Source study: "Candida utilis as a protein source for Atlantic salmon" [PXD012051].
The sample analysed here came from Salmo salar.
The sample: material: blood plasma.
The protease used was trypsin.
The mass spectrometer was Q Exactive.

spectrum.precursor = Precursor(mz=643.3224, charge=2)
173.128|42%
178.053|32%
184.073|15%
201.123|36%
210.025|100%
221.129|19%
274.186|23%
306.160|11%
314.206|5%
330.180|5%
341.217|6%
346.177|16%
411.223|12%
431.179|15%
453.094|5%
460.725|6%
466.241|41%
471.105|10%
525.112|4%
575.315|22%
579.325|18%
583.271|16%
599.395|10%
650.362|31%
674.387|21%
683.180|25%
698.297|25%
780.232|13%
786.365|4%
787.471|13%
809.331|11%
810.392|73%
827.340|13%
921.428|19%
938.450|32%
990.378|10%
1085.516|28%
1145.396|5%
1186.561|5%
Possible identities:
  VTFQC[+57.0215]AIGYAR, near certain, 99%
Precursor mass error: +1.4 ppm; Matched intensity: 41%; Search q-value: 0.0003; Neutral mass: 1284.630 Da; Order taken from the database: G8-R11
Interpreted peaks: y7 810.39; a2 173.13; y4 466.24; b2 201.12; y8 938.45; y6 650.36; y9 1085.52; y8-NH3 921.43; y5 579.33; b3-H2O 330.18; y10 1186.56